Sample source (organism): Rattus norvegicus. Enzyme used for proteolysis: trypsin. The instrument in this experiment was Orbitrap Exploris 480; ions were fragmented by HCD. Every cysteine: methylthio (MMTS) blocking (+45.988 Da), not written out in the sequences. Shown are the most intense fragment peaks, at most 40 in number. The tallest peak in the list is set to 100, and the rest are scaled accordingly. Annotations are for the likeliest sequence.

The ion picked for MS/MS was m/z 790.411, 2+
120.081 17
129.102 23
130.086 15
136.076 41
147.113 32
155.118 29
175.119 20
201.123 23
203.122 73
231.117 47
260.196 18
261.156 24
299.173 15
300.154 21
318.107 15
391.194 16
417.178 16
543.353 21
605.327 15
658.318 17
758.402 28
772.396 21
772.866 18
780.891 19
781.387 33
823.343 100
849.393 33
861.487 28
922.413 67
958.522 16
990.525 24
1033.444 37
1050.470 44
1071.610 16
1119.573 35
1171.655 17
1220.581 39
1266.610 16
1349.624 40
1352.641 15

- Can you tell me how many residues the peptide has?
  14 residues in total.

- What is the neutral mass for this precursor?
  1578.807 Da [(m/z − 1.00728) × 2].

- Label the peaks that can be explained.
  147.113 -> y1 +K | 260.196 -> y2 +I | 543.353 -> y5 +PSV | 861.487 -> y8 +GFN | 990.525 -> y9 +E | 1119.573 -> y10 +E | 1266.610 -> y11 +M[Oxidation] | 201.123 -> b2 +VT | 129.102 -> y1-H2O | 130.086 -> y1-NH3 | 120.081 -> imm. F

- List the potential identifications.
  VTLM[Oxidation]EEGFNPSVIK - 99%

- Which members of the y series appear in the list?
  y1, y2, y5, y8, y9, y10 and y11.

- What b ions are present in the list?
  b2.